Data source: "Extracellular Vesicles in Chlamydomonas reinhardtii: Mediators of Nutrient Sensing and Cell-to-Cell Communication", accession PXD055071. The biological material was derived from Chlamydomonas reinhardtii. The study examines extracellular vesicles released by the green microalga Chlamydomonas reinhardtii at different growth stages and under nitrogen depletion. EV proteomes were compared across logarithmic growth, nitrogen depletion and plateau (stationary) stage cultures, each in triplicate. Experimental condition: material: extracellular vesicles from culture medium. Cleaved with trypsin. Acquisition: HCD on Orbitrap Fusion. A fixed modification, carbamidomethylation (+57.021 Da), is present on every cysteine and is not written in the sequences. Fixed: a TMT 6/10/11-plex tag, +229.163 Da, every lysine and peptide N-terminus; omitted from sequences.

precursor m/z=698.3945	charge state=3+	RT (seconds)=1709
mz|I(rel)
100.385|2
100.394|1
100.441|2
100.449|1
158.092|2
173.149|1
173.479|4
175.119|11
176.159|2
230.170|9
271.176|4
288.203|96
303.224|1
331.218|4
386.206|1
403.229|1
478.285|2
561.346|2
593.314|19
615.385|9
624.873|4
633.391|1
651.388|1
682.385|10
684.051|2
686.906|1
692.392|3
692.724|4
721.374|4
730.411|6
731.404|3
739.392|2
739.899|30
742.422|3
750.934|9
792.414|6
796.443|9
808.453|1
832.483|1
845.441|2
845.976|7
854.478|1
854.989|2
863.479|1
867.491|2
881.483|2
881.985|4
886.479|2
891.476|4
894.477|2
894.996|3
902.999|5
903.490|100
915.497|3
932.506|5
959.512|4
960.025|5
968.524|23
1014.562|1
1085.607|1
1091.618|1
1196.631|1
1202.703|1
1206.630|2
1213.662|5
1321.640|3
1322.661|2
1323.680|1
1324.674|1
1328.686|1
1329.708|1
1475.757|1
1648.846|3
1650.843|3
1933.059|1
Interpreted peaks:
y1-NH3+	158.092
y1+	175.119
whole tag	230.170
y2-NH3+	271.176
y2+	288.203
a1+	303.224
b1+	331.218
y3-NH3+	386.206
y3+	403.229
b2+	478.285
b3+	593.314
y5+	615.385
b7++	624.873
y9++	651.388
b8++	682.385
y10++	686.906
parent-H2O+++	692.392
parent-NH3+++	692.724
b4+	721.374
y6+	730.411
b9++	739.899
y11-NH3++	742.422
y11++	750.934
b5+	792.414
b10++	796.443
y12++	808.453
y7+	845.441
b11++	845.976
a6+	863.479
y13++	881.985
b6+	891.476
b12-H2O++	894.477
b12++	903.490
b13++	960.025
y8+	1202.703
Candidate: TFDQAVKDDIVDLR
P(correct): 99%
Modifications: only the fixed ones; Formula: C87[13C]8H155N21[15N]2O29; Calculated monoisotopic mass: 2092.1570 Da; Precursor mass error: +2.2 ppm; Matched intensity: 78%; From protein: S1 motif domain-containing protein (CHLRE_07g348500v5, A0A2K3DL30); Protein positions: 104-117; Stretches of unproven order: none